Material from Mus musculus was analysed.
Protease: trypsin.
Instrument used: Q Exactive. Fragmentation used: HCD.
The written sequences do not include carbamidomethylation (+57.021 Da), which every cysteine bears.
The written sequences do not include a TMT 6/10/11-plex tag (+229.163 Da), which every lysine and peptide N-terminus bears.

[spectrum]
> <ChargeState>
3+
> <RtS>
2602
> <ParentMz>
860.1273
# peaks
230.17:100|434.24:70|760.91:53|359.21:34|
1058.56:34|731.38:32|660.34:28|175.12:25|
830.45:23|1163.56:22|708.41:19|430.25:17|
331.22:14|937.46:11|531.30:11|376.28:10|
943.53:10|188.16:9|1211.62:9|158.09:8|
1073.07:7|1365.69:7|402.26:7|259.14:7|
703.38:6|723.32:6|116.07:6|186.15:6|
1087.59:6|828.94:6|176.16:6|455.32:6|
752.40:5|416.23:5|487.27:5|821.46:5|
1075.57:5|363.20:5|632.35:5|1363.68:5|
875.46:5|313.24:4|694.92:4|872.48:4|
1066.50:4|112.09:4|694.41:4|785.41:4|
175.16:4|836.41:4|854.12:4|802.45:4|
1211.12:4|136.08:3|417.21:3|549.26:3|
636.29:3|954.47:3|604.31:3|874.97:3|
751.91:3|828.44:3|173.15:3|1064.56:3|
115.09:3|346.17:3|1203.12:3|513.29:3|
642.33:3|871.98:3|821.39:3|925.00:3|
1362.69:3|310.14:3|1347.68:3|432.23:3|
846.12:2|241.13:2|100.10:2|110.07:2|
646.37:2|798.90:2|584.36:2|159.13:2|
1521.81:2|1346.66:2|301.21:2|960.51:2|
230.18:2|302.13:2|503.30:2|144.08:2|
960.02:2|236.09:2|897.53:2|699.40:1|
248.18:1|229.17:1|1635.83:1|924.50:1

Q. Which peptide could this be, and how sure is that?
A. {"EATQ(deam)AVLDKPETLSSDASTR": 0.99}

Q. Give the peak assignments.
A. 112.09 immonium R-NH3 | 158.09 y(1)-NH3 | 175.12 y(1) | 230.17 intact tag | 259.14 y(2)-NH3 | 302.13 internal-ATQ(deam) | 310.14 y(6)-NH3++ | 331.22 a(1) | 346.17 y(3)-NH3 | 359.21 b(1) | 363.20 y(3) | 402.26 a(2) | 416.23 y(4)-H2O | 417.21 y(4)-NH3 | 430.25 b(2) | 434.24 y(4) | 455.32 internal-KP | 503.30 a(3) | 513.29 b(3)-H2O | 531.30 b(3) | 549.26 y(5) | 584.36 internal-KPE | 632.35 a(4) | 636.29 y(6) | 642.33 b(4)-H2O | 660.34 b(4) | 699.40 b(9)-H2O++ | 703.38 a(5) | 708.41 b(9)++ | 723.32 y(7) | 731.38 b(5) | 751.91 y(12)-H2O++ | 752.40 y(12)-NH3++ | 760.91 y(12)++ | 802.45 a(6) | 821.46 b(11)++ | 830.45 b(6) | 836.41 y(8) | 854.12 precursor-H2O+++ | 871.98 b(12)++ | 872.48 b(12)++ M+1 | 874.97 y(14)++ | 875.46 y(14)++ M+1 | 924.50 y(15)++ | 925.00 y(15)++ M+1 | 937.46 y(9) | 943.53 b(7) | 960.02 y(16)++ | 1058.56 b(8) | 1064.56 b(16)-NH3++ | 1066.50 y(10) | 1073.07 b(16)++ | 1163.56 y(11) | 1635.83 y(13)

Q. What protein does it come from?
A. Very long-chain specific acyl-CoA dehydrogenase, mitochondrial (Acadvl, P50544), residues 44 to 63.

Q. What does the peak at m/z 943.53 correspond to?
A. m/z 943.53: b(7), the first 7 residues (EATQAVL), charge 1+.

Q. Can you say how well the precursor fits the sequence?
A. Computed m/z 860.1253, giving +2.4 ppm error.

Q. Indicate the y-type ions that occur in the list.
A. y1, y3, y4, y5, y6, y7, y8, y9, y10, y11, y12, y13, y14, y15 and y16.